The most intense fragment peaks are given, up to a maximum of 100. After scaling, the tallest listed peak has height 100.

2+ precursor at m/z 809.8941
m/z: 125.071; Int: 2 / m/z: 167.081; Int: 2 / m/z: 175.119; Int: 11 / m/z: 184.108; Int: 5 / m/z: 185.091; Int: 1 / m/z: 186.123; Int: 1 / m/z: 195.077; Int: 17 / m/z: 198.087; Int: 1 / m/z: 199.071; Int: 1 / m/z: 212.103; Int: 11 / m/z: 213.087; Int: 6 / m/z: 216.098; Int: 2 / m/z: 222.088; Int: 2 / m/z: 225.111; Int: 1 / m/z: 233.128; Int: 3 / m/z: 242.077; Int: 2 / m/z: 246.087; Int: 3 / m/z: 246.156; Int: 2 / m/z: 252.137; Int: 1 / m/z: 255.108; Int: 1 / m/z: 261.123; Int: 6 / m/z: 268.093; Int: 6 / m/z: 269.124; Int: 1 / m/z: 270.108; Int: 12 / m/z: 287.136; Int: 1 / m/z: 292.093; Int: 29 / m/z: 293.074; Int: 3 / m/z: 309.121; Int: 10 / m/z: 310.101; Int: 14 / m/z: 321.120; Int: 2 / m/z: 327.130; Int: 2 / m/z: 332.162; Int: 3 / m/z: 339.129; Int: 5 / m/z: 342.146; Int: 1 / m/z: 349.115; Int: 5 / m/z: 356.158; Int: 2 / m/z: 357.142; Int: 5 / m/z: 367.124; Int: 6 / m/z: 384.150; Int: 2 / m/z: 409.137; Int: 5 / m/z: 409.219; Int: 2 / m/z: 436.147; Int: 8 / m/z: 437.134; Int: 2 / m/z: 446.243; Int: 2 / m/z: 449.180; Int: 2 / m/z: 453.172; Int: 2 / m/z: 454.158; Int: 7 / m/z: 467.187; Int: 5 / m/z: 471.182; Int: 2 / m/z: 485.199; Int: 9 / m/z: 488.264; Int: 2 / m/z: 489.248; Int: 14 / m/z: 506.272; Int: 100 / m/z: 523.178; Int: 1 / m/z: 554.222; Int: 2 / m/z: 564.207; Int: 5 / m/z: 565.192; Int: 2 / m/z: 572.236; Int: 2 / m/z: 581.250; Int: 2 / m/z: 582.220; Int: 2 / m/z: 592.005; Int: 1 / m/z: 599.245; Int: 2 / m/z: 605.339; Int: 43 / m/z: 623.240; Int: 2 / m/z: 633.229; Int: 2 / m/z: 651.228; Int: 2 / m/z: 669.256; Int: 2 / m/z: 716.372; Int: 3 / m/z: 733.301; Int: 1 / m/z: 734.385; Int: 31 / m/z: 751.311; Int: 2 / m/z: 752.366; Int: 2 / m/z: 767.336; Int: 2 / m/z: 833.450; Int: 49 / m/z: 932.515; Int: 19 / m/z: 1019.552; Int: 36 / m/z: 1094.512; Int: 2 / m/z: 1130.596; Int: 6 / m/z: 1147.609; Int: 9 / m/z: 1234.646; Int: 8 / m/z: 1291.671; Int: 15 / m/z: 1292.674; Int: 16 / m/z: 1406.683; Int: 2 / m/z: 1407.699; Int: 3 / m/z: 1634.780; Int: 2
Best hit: NPDGSQSVVEVPYAR isolated at M+1
Assignment confidence: probable, 90%
Other contenders: none in contention
Modified residues: none; Elemental formula: C69H108N20O25; Monoisotopic mass: 1616.7794 Da; Cleavages seen: 14 of 14; Protein's organism: Homo sapiens; Measured neutral mass: 1617.774 Da (M+1 peak); Stretches of unproven order: none
Labelled peaks: 175.119 -> y1, 246.156 -> y2, 409.219 -> y3, 506.272 -> y4, 605.339 -> y5, 734.385 -> y6, 833.450 -> y7, 932.515 -> y8, 1019.552 -> y9, 1147.609 -> y10, 1234.646 -> y11, 1291.671 -> y12, 1406.683 -> y13, 752.366 -> y14(2+), 212.103 -> b2, 327.130 -> b3, 384.150 -> b4, 471.182 -> b5, 599.245 -> b6, 488.264 -> y4-H2O, 489.248 -> y4-NH3, 716.372 -> y6-H2O, 1130.596 -> y10-NH3, 195.077 -> b2-NH3, 309.121 -> b3-H2O, 310.101 -> b3-NH3, 367.124 -> b4-NH3, 453.172 -> b5-H2O, 454.158 -> b5-NH3, 582.220 -> b6-NH3, 669.256 -> b7-NH3, 767.336 -> b8-H2O, 1094.512 -> b11-H2O, 184.108 -> a2, 356.158 -> a4, 185.091 -> internal PD-CO, 198.087 -> internal SQ-H2O, 213.087 -> internal PD, 216.098 -> internal SQ, 233.128 -> internal PY-CO, 261.123 -> internal PY, 270.108 -> internal PDG, 332.162 -> internal PYA, 357.142 -> internal PDGS, 485.199 -> internal PDGSQ, 1292.674 -> y12 iso1, 1407.699 -> y13 iso1

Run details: The biological source of the sample is Homo sapiens. The experiment used HCD for fragmentation.